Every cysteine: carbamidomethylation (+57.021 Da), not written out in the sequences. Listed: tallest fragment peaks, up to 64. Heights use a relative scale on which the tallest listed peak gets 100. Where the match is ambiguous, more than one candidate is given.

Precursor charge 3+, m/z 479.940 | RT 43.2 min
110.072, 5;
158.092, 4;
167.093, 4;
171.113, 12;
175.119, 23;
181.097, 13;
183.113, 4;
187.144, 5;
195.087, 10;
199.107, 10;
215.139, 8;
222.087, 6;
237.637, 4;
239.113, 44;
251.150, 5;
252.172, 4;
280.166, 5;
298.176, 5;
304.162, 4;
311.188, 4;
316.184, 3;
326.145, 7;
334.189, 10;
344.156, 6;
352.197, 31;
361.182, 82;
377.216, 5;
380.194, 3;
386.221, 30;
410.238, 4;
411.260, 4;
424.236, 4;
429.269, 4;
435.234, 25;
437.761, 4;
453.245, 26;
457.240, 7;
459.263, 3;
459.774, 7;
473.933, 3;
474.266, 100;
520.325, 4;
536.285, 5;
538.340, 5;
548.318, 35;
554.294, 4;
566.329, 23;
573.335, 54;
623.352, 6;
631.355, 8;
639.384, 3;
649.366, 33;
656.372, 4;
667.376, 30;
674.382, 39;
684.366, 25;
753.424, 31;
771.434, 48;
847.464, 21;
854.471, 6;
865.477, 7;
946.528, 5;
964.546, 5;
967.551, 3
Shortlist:
* THLTITPTVLGER: 0.99
Modifications: none | Elemental formula: C63H108N18O20 | Backbone bonds with an ion: 11 of 12 | Protein: Sedoheptulokinase (SHPK, Q9UHJ6) | Residues: 364-376 | Organism: Homo sapiens
Fragment assignments:
ion	m/z
y1+	175.119
y2+	304.162
y3+	361.182
y3++	181.097
y4+	474.266
y4++	237.637
y5+	573.335
y6+	674.382
y7+	771.434
y7++	386.221
b2+	239.113
b3+	352.197
b4+	453.245
b5+	566.329
b6+	667.376
b6++	334.189
b8+	865.477
b9+	964.546
y1-NH3+	158.092
y3-NH3+	344.156
y4-NH3+	457.240
y6-H2O+	656.372
y7-H2O+	753.424
y7-H2O++	377.216
y8-H2O+	854.471
y9-H2O+	967.551
b4-H2O+	435.234
b5-H2O+	548.318
b6-H2O+	649.366
b8-H2O+	847.464
b8-H2O++	424.236
b9-H2O+	946.528
a6+	639.384
precursor-H2O+++	473.933
internal LG	171.113
internal LT-CO	187.144
internal TP	199.107
internal LT	215.139
internal HL	251.150
internal PTV-H2O	280.166
internal PTV	298.176
internal TIT	316.184
internal PTVL	411.260
internal LTIT	429.269
Imm-H	110.072

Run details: This sample is of Homo sapiens origin. Method used for fragmentation: HCD.